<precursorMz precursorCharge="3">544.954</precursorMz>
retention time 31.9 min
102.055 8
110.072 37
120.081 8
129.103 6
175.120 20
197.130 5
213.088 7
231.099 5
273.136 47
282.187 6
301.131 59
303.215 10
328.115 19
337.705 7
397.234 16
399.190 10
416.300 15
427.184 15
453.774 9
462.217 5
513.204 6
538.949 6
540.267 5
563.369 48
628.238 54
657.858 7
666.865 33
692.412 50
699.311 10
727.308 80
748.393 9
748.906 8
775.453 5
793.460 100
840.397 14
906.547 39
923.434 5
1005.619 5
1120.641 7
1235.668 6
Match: HYPDDVLTEFIK[Formyl]K - fair or HYPDDVLTEFIKK[Formyl] - speculative
Measured neutral mass: 1631.840 Da
Matched peaks under the best match:
102.055 8 imm(E)
110.072 37 imm(H)
120.081 8 imm(F)
129.103 6 y1-H2O
175.120 20 unassigned
197.130 5 unassigned
213.088 7 int(PD)
231.099 5 int(TE)
273.136 47 a2
282.187 6 y4^2
301.131 59 b2
303.215 10 unassigned
328.115 19 int(PDD)
337.705 7 y5-H2O^2
397.234 16 y6^2
399.190 10 unassigned
416.300 15 y3
427.184 15 int(PDDV)
453.774 9 y7^2
462.217 5 b8-H2O^2
513.204 6 b4
538.949 6 parent-H2O^3
540.267 5 unassigned
563.369 48 y4
628.238 54 b5
657.858 7 y11-H2O^2
666.865 33 y11^2
692.412 50 y5
699.311 10 unassigned
727.308 80 b6
748.393 9 y12^2
748.906 8 unassigned
775.453 5 y6-H2O
793.460 100 y6
840.397 14 b7
906.547 39 y7
923.434 5 b8-H2O
1005.619 5 y8
1120.641 7 y9
1235.668 6 y10

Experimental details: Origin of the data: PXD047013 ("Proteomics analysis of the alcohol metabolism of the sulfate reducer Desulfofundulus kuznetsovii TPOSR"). The sample was sourced from Desulfofundulus sp. TPOSR. Sample details: strain: TPOSR (DSM 110707); genome: GCF_011393055.1; material: cells; treatment: lactate (20 mM) as electron donor; time: mid-exponential phase. The protein sample was treated with trypsin for digestion. MS/MS on Orbitrap Exploris 480, fragmentation by HCD.